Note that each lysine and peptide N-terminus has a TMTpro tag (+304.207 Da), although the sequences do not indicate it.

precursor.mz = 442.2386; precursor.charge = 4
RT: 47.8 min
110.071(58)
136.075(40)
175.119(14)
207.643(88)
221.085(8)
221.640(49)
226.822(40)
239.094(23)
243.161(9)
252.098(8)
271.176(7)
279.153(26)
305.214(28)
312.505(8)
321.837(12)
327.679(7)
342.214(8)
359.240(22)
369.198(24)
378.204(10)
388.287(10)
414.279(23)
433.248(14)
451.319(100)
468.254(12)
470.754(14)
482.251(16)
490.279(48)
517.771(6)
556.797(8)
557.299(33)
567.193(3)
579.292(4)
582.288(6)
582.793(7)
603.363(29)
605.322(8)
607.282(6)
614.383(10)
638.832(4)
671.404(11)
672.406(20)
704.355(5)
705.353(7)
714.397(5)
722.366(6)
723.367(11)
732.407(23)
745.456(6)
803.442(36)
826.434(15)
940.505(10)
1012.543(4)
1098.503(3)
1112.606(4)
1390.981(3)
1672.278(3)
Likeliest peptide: HDPTAHAEIMALR, firm, 99%
Mods: only the fixed ones; Chemical formula: C70[13C]7H125N21[15N]2O22S; Precursor mass error: -0.7 ppm; Share of listed intensity explained: 56%; Bonds covered: 11 of 12; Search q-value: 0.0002; Order not fixed by the main ion series: A11-L12
What each peak is: imm(H) at 110.071, b1++ at 221.640, y4 at 490.279, y7 at 803.442, b2 at 557.299, y5 at 603.363, cleaved tag at 305.214, b2++ at 279.153, b4-H2O++ at 369.198, y6 at 732.407, a1 at 414.279, y3 at 359.240, b6++ at 482.251, b5 at 826.434, y1 at 175.119, y8++ at 470.754, b6+++ at 321.837, y8 at 940.505, b4++ at 378.204, y10++ at 556.797, y11++ at 605.322, y3-NH3 at 342.214, y2-NH3 at 271.176, b3++ at 327.679, b8++ 13C at 582.793, b7++ at 517.771, b8++ at 582.288, PTAHAE internal at 607.282, b10++ at 704.355, y6-H2O at 714.397, b9++ at 638.832

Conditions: Proteins were digested with trypsin. What were the spectra measured on? Orbitrap Fusion Lumos.